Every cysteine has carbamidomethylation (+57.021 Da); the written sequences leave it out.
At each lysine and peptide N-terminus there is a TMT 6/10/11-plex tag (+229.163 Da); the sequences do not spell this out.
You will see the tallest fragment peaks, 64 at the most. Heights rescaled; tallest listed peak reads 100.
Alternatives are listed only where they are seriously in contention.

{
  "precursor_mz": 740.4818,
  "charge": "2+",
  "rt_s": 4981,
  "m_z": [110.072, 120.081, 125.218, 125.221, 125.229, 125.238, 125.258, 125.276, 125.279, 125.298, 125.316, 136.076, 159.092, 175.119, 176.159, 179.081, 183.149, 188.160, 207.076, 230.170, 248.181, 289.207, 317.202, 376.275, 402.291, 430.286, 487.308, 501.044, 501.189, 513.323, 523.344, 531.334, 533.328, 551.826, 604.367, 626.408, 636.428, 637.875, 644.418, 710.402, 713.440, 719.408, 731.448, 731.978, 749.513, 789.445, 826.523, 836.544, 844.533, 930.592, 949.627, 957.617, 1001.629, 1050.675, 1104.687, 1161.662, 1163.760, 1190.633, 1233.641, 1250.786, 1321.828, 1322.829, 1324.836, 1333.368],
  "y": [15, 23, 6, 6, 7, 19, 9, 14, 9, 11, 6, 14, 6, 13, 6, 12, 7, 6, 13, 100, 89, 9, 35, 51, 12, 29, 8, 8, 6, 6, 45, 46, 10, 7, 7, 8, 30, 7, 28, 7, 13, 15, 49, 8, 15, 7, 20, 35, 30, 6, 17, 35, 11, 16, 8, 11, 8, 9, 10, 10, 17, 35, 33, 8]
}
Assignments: 376.28 y(1), 523.34 y(2), 636.43 y(3), 749.51 y(4), 836.54 y(5), 949.63 y(6), 1050.68 y(7), 1163.76 y(8), 317.20 b(1), 430.29 b(2), 531.33 b(3), 644.42 b(4), 731.45 b(5), 844.53 b(6), 957.62 b(7), 1104.69 b(8), 513.32 b(3)-H2O, 626.41 b(4)-H2O, 713.44 b(5)-H2O, 826.52 b(6)-H2O, 289.21 a(1), 402.29 a(2), 120.08 Imm-F, 230.17 intact tag
Peptide: SLTLSLLFK
Confidence: almost certain
Formula: C65[13C]8H124N12[15N]2O17
Theoretical neutral mass: 1478.9478 Da
Mass error: +0.8 ppm
Backbone bonds with an ion: 8 of 8
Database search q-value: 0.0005
Order taken from the database: none

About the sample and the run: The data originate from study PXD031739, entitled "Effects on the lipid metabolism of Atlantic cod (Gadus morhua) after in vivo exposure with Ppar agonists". The origin of the sample is Gadus morhua. Conditions of this sample: material: liver. Protein digestion was performed with trypsin. Note that the data were acquired on Q Exactive with HCD fragmentation.